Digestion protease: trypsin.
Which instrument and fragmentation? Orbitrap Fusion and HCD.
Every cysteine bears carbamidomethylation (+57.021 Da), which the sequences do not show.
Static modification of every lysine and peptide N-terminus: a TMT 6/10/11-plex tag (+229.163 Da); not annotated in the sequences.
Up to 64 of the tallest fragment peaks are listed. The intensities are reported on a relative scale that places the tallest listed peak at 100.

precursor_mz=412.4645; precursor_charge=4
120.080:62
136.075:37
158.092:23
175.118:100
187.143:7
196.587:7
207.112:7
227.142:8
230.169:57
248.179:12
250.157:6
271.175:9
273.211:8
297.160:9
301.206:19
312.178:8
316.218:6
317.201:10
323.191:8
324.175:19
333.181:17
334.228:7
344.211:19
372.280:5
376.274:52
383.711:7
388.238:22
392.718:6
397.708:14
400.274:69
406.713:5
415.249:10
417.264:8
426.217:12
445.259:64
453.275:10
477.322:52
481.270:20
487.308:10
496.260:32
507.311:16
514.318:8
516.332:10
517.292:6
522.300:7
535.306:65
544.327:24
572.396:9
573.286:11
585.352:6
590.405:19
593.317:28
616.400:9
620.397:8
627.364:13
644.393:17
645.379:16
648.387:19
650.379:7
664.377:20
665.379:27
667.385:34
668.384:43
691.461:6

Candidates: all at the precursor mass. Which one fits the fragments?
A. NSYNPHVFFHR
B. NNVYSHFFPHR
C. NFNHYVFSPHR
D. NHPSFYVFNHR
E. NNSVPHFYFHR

NHPSFYVFNHR, labeled D.

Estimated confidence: secure, 99%
Interpreted peaks:
175.118 y1
312.178 y2
426.217 y3
573.286 y4
344.211 b1
481.270 b2
333.181 b4 2+
406.713 b5 2+
158.092 y1-NH3
324.175 b4-H2O 2+
397.708 b5-H2O 2+
316.218 a1
453.275 a2
120.080 Imm-F
136.075 Imm-Y
230.169 whole tag